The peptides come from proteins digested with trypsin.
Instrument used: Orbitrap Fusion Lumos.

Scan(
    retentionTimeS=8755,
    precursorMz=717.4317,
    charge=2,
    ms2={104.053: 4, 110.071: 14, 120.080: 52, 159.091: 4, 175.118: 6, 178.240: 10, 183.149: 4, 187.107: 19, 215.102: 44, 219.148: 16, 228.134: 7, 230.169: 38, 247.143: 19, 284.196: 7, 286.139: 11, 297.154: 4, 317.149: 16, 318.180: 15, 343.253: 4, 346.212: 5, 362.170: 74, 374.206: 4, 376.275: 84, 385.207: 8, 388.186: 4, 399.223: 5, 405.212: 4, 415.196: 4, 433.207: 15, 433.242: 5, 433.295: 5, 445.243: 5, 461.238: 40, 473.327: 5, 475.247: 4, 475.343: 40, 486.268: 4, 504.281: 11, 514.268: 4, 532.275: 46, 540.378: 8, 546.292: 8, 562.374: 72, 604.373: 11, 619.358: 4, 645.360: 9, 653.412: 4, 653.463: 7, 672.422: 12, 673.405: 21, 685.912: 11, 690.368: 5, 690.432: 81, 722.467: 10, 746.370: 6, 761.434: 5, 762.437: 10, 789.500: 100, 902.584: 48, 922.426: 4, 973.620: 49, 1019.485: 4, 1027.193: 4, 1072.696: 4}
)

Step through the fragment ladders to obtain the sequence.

Neutral precursor mass: 1432.849 Da, from m/z 717.4317 at charge 2+.

y ladder from the C-terminus, baseline water + proton = 19.018:
y1 376.275: +357.257 = K(+229.16)
y2 475.343: +99.068 = V
y3 562.374: +87.031 = S
y4 690.432: +128.058 = Q
y5 789.500: +99.068 = V
y6 902.584: +113.084 = L/I
y7 973.620: +71.036 = A
y8 1072.696: +99.076 = V
Difference between MH+ and the last y ion: 361.16 = residues not identified by this step

b series read N-terminus first; origin at a proton (1.007):
b2 215.102: +214.095 = a mass that would fit D + V
b3 362.170: +147.068 = F
b4 461.238: +99.068 = V
b5 532.275: +71.037 = A
b6 645.360: +113.085 = L/I

Combined: <214.095>FVALVQSVK[TMT6plex]. These steps give only the mass of each gap. Mass does not tell L from I, so L stands for either.

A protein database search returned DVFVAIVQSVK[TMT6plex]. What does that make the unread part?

214.095: DV, 214.095 by calculation
The whole peptide comes to 1432.849 Da, against 1432.849 measured.

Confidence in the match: 0.99
Marked peaks:
120.080 immonium F
187.107 a2
215.102 b2
219.148 int. VF-CO
228.134 int. VQ
230.169 intact tag
247.143 int. VF
284.196 int. VAI
318.180 int. FVA
346.212 int. VFV
362.170 b3
376.275 y1
433.242 a4
461.238 b4
475.343 y2
504.281 a5
514.268 b5-H2O
532.275 b5
562.374 y3
645.360 b6
672.422 y4-H2O
673.405 y4-NH3
690.432 y4
789.500 y5
902.584 y6
973.620 y7
1072.696 y8